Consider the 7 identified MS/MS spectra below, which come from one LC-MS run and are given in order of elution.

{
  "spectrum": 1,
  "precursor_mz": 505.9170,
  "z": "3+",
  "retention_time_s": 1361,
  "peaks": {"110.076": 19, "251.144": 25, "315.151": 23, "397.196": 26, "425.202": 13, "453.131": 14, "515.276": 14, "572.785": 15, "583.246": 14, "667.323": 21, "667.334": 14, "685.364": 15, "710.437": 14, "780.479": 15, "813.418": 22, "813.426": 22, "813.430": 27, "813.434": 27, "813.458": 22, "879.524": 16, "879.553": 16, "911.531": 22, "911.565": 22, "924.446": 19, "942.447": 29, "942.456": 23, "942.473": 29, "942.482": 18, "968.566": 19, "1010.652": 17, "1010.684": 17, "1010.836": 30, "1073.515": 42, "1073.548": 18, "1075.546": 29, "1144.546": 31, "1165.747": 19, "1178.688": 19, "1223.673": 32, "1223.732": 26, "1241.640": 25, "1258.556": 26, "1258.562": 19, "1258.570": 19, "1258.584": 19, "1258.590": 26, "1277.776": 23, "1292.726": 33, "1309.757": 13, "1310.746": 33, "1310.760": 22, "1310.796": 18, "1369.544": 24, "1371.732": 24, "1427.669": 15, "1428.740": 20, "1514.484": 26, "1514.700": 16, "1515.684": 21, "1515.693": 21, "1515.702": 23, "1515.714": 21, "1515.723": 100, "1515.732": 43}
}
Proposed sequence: SGLNAMECALHLEK
Confidence in the match: 0.90
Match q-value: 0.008 | Protein match: Ferritin heavy chain (FTH1, P02794) | Order not fixed by the main ion series: S1-L3, C8-K14
Assignments:
- y7, 813.430
- y8, 942.473
- y9, 1073.515
- y10, 1144.546
- y10^2, 572.785
- y11, 1258.590
- precursor, 1515.732

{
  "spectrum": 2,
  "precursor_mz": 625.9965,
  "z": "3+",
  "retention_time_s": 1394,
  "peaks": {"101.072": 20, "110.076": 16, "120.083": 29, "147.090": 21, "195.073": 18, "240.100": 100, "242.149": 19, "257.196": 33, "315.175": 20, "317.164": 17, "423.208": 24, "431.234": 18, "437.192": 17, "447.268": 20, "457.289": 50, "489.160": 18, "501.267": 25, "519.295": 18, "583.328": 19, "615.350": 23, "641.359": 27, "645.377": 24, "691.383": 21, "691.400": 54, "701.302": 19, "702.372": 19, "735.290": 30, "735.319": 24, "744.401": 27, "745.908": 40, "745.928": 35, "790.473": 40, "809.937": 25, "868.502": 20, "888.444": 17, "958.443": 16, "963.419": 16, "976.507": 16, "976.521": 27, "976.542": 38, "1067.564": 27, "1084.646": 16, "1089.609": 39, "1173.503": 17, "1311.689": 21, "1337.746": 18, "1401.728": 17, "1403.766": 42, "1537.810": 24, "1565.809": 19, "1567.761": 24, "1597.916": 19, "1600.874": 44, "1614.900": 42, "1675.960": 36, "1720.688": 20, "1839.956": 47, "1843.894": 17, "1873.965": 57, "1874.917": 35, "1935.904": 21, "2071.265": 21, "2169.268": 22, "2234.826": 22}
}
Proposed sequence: EQQSSVQLWVSFGRKP
Confidence in the match: 0.90
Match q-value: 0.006 | Protein match: Sortilin-related receptor (SORL1, Q92673) | Order not fixed by the main ion series: E1-Q2, S5-Q7, W9-V10, S11-F12, G13-P16
Assignments:
- y4, 457.289
- y6, 691.383
- y8, 976.542
- y9, 1089.609
- y12, 1403.766
- y13^2, 745.908
- y14^2, 809.937
- y14-18, 1600.874
- b2-18, 240.100
- imm Q, 101.072
- imm F, 120.083

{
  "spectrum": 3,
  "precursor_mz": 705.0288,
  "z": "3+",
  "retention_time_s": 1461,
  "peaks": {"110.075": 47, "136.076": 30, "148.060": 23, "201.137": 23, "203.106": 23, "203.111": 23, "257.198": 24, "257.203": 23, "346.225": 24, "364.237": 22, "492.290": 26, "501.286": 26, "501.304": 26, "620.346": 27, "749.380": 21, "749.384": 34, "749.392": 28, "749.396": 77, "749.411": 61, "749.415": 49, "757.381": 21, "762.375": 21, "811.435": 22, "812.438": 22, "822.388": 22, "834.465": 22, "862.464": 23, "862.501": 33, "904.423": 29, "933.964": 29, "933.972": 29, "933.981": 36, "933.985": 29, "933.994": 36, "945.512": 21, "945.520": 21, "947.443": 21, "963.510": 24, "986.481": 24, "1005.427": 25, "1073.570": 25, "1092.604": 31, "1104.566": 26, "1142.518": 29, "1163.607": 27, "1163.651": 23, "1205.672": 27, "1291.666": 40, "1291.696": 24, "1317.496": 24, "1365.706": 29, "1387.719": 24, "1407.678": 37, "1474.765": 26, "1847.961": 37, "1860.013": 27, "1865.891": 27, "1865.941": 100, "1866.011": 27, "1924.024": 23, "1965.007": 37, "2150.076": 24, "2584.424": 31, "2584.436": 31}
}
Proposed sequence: HLLQQELTEAQKGFQDVE
Confidence in the match: 0.99
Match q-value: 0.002 | Protein match: Bone marrow stromal antigen 2 (BST2, Q10589) | Order not fixed by the main ion series: H1-L3, E9-A10, K12-F14, Q15-D16
Assignments:
- y1, 148.060
- y7, 822.388
- b3, 364.237
- b4, 492.290
- b5, 620.346
- b6, 749.396
- b7, 862.464
- b8, 963.510
- b10, 1163.607
- b11, 1291.666
- b14^2, 812.438
- b16^2, 933.972
- b3-18, 346.225
- b8-18, 945.512

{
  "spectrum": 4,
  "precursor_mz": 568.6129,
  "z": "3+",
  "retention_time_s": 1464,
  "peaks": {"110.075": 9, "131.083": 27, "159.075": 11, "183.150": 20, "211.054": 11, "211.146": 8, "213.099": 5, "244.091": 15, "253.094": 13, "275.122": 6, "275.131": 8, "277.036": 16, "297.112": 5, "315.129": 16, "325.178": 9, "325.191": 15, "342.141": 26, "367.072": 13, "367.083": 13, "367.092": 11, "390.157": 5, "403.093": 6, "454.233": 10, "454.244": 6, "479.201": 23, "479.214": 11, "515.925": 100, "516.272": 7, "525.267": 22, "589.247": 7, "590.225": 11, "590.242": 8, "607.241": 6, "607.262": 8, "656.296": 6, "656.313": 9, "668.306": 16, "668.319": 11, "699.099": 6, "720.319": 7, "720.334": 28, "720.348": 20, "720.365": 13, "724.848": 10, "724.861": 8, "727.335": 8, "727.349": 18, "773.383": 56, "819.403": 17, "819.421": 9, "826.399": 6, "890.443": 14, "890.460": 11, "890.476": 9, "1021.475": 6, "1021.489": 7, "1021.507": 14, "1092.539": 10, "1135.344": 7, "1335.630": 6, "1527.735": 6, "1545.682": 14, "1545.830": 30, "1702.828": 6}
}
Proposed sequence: SAPLNEAMAVLQHHDA
Confidence in the match: 0.99
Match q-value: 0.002 | Protein match: Lysosomal alpha-mannosidase (MAN2B1, O00754) | Order not fixed by the main ion series: S1-A2, N5-E6, H14-A16
Assignments:
- y3, 342.141
- y4, 479.201
- y5, 607.262
- y6, 720.348
- y7, 819.403
- y8, 890.443
- y9, 1021.489
- y10, 1092.539
- y12, 1335.630
- y12^2, 668.306
- y13^2, 724.848
- y14^2, 773.383
- y14^3, 515.925
- b2, 159.075
- y5-18, 589.247
- y5-17, 590.225
- y14-18, 1527.735
- a2, 131.083
- NEA internal, 315.129
- PLNE internal, 454.233
- LQHH internal, 516.272
- PLNEA internal, 525.267

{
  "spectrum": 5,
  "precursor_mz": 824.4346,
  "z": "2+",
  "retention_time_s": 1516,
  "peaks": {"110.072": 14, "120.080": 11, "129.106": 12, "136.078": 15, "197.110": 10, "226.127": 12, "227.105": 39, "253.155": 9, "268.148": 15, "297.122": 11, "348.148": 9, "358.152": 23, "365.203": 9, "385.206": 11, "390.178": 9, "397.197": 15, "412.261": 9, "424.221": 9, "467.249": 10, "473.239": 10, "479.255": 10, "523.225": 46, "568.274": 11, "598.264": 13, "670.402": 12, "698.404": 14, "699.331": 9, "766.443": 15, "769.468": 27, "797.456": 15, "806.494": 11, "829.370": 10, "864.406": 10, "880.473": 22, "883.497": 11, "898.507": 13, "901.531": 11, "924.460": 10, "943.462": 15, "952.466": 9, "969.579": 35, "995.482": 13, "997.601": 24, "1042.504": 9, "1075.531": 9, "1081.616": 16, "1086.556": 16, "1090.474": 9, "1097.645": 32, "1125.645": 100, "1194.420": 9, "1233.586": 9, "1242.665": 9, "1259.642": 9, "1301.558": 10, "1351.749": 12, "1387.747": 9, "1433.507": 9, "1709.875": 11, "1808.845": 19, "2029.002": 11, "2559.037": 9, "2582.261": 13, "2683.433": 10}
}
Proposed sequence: LSRNNLVTVQPEMF
Confidence in the match: 0.90
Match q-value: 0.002 | Protein match: Toll-like receptor 9 (TLR9, Q9NR96) | Order not fixed by the main ion series: L1-L6, P11-E12, M13-F14
Assignments:
- y2, 297.122
- y4, 523.225
- b6, 698.404
- b7, 797.456
- b8, 898.507
- b9, 997.601
- b10, 1125.645
- b12, 1351.749
- b5-17, 568.274
- a6, 670.402
- a7, 769.468
- a10, 1097.645
- imm F, 120.080

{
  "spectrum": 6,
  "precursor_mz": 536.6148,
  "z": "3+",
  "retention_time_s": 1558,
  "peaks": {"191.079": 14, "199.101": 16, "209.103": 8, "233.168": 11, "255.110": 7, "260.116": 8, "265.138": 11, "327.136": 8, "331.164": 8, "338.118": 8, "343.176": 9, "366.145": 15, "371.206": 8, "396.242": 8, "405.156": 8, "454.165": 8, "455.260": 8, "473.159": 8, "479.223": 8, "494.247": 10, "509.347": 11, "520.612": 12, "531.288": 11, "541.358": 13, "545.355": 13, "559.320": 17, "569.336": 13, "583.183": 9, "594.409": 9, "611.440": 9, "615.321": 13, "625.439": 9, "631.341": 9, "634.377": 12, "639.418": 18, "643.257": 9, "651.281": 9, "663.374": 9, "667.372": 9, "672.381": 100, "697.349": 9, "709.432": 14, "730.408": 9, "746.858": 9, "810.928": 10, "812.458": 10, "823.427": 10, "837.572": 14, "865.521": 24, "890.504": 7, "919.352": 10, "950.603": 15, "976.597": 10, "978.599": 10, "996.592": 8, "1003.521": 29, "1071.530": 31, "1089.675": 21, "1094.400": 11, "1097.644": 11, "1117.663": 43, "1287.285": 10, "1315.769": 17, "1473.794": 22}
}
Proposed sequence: SMFLKGARLIPEMD
Confidence in the match: 0.85
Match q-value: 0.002 | Protein match: Hypoxia up-regulated protein 1 (HYOU1, Q9Y4L1) | Order not fixed by the main ion series: S1-F3, K5-I10, P11-E12, M13-D14
Assignments:
- b3, 366.145
- b4, 479.223
- b10, 1117.663
- b10^2, 559.320
- b12^2, 672.381
- y4-18, 473.159
- b12-18^2, 663.374

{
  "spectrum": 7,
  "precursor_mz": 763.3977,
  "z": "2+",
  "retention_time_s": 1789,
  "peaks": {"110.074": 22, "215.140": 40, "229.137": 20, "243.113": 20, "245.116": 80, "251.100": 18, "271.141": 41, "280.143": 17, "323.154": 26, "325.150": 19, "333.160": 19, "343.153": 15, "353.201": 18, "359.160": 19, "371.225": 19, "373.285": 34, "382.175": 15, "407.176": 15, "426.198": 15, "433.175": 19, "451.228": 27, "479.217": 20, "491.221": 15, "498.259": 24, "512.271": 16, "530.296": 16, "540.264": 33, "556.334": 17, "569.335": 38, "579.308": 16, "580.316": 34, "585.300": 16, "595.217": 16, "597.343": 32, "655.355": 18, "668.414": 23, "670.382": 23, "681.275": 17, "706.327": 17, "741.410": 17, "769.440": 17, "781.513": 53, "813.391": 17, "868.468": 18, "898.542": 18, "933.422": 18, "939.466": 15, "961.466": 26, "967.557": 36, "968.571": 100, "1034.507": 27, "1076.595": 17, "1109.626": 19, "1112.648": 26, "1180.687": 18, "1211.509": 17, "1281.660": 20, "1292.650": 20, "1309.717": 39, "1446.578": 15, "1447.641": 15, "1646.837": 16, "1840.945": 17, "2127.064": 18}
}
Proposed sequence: GVNVAGVSLQELNPE
Confidence in the match: 0.90
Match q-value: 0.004 | Protein match: L-lactate dehydrogenase B chain (LDHB, P07195) | Order not fixed by the main ion series: G1-N3, V4-G6, S8-L12, P14-E15
Assignments:
- y2, 245.116
- y3, 359.160
- b3, 271.141
- b6, 498.259
- b7, 597.343
- b13, 1281.660
- b7-17, 580.316

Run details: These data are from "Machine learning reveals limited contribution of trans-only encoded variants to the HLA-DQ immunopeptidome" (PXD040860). Source organism: Homo sapiens. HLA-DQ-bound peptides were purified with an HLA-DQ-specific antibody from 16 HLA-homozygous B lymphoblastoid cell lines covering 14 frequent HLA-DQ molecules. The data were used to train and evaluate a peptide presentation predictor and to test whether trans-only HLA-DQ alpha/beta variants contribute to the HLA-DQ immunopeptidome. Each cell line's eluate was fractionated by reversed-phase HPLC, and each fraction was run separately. Sample conditions: run type: fraction series; strain: IHW09013; material: HLA-homozygous B lymphoblastoid cells; medium: RPMI with 15% fetal bovine serum and sodium pyruvate; extract: HLA-DQ-bound peptides (SPVL3 antibody affinity eluate); fraction: RP-HPLC fraction 23. No enzymatic digestion preceded the measurement of these peptides. Mass spectrometer used: TripleTOF 5600.